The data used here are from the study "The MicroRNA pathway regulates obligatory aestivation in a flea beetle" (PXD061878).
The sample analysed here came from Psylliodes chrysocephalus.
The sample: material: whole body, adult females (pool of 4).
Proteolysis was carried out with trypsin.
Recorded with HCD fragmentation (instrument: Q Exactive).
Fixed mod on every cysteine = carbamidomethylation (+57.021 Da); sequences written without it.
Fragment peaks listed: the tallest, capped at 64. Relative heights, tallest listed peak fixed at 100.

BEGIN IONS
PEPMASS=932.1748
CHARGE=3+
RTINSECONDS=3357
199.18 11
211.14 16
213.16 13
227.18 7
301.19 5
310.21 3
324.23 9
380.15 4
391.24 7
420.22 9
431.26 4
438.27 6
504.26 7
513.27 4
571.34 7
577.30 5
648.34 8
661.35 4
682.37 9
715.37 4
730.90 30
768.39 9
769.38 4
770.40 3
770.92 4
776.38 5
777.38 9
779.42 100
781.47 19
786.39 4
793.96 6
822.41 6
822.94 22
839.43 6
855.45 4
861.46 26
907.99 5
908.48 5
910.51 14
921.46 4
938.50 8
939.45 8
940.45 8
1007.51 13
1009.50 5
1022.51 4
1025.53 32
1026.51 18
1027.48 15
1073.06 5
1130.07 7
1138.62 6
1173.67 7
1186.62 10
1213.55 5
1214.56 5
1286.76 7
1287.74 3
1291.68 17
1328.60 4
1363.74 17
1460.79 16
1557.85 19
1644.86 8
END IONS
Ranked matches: {"IVPIINTNDAVSPPPQIDEPIGGRPGK": "firm"}
Modified residues: none
Share of listed intensity explained: 73%
Bond coverage: 16 of 26
Source protein: Uncharacterized protein (PSYICH_LOCUS665, A0A9P0CKB1)
Taxon: Psylliodes chrysocephalus
Precursor neutral mass: 2793.503 Da
Specificity: one end was not made by the enzyme
Residues whose order the peaks leave open: I1-V2, T7-D9, A10-V11, P15-Q16, P20-I21, G22-R24, P25-K27
Labelled peaks:
m/z 199.18: int(II-CO)
m/z 211.14: int(PI)
m/z 213.16: b2
m/z 227.18: int(II)
m/z 301.19: y3
m/z 310.21: b3
m/z 324.23: int(PII)
m/z 391.24: y8++
m/z 420.22: int(PPPQ)
m/z 438.27: int(PIIN)
m/z 504.26: y10-H2O++
m/z 513.27: y10++
m/z 571.34: y6
m/z 648.34: int(PPPQID)
m/z 682.37: y13++
m/z 730.90: y14++
m/z 770.92: y15-NH3++
m/z 779.42: y15++
m/z 781.47: y8
m/z 822.94: y16++
m/z 861.46: y25+++
m/z 907.99: y18++
m/z 910.51: y9
m/z 1007.51: y10-H2O
m/z 1025.53: y10
m/z 1073.06: y21++
m/z 1130.07: y22++
m/z 1138.62: y11
m/z 1186.62: y23++
m/z 1291.68: y25++
m/z 1363.74: y13
m/z 1460.79: y14
m/z 1557.85: y15
m/z 1644.86: y16